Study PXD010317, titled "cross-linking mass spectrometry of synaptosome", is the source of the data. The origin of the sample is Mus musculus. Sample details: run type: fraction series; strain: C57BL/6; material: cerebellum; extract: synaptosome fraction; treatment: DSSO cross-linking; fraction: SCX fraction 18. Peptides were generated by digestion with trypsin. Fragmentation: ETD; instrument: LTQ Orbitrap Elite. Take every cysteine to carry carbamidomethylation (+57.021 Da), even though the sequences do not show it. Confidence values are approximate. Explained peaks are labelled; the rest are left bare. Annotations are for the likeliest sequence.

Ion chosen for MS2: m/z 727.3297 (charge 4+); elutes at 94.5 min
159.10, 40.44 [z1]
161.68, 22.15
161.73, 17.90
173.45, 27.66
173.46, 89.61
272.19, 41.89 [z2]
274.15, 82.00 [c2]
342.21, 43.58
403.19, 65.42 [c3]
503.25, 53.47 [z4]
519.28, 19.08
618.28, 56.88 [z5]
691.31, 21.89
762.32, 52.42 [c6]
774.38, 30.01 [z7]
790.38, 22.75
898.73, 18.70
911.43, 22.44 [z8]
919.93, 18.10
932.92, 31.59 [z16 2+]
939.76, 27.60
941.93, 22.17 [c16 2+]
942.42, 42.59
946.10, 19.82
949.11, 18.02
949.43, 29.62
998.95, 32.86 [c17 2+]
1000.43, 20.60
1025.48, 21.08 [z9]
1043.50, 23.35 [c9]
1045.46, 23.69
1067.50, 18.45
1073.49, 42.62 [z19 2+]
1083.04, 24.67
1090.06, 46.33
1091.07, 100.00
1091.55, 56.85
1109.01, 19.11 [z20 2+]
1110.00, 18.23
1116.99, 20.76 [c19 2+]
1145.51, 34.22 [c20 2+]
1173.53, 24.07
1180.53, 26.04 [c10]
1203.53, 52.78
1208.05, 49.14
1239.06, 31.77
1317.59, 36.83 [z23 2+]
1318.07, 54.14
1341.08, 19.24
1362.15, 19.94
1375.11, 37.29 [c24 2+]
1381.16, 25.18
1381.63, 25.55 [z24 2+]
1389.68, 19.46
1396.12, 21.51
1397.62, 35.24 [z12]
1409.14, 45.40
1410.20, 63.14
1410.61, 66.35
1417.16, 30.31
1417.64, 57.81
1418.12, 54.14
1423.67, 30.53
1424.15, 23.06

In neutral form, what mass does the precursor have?
It comes to 2905.290 Da, via (m/z − 1.00728) × 4.

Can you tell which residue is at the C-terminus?
R (arginine).

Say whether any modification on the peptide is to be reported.
No, none.

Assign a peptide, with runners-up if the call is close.
QQECQALPAHLCGEGWNHVGDACLR
Assignment confidence: 99%
Runners-up: none